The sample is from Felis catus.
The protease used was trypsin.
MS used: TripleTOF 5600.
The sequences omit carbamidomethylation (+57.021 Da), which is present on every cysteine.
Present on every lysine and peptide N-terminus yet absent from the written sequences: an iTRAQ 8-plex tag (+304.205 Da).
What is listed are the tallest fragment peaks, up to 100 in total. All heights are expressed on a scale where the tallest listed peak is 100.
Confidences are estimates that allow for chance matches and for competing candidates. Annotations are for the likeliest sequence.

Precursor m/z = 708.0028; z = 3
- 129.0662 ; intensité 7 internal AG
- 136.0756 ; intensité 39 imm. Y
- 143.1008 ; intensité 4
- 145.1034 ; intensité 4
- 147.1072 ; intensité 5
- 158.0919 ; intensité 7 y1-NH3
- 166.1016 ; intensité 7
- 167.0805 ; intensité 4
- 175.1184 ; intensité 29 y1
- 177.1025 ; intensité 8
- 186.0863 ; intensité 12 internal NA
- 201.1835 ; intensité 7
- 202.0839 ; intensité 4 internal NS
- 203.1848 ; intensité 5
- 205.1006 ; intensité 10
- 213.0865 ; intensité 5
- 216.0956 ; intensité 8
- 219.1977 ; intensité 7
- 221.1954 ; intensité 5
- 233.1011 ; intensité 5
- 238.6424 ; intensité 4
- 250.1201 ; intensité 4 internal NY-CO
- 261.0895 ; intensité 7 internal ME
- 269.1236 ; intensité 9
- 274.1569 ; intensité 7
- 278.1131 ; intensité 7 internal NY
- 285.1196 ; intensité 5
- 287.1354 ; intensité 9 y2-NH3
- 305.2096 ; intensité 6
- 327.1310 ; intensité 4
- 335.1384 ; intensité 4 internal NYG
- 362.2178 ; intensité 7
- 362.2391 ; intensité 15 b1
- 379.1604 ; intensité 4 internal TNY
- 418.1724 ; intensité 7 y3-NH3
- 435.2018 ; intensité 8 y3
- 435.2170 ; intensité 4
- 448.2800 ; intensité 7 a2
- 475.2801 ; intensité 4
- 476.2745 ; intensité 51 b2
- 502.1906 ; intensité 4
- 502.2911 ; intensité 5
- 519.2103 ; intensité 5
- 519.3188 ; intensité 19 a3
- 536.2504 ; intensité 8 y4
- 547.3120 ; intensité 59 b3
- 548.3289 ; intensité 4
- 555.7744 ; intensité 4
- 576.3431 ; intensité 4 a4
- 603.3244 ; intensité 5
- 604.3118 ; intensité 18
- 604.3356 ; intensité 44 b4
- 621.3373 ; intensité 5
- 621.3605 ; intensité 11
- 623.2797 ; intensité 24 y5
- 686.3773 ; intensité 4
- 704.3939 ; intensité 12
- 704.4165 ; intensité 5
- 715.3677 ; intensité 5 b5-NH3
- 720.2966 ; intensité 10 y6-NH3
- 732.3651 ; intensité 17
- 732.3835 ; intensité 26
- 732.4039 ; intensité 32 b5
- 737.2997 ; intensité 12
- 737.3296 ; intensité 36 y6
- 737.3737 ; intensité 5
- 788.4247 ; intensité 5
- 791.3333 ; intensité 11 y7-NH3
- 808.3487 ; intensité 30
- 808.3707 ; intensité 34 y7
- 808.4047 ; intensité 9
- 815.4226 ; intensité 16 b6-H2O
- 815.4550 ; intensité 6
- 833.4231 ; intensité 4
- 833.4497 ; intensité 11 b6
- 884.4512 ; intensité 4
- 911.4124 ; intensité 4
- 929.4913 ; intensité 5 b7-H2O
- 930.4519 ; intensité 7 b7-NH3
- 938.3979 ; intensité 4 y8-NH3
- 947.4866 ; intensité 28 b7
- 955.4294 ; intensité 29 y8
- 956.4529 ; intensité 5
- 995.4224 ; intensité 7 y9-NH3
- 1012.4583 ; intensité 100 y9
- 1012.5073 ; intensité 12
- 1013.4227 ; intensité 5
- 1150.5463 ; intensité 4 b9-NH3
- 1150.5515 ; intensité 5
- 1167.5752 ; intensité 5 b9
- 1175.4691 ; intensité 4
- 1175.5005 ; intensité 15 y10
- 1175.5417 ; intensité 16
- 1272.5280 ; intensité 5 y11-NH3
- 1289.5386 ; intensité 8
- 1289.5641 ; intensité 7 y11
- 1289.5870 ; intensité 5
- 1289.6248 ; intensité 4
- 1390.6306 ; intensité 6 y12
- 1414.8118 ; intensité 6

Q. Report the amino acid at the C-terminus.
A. R, that is, arginine.

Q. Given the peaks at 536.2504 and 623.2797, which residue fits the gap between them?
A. The difference is 87.0293, which corresponds to serine (S), residue mass 87.0320.

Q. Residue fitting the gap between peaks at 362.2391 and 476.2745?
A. The match is asparagine (N): gap 114.0354, residue mass 114.0429.

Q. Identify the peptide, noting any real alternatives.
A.
1. GNAGQTNYGFANSTMER	0.99

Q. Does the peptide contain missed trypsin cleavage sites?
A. None present.

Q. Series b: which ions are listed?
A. b1, b2, b3, b4, b5, b6, b7 and b9.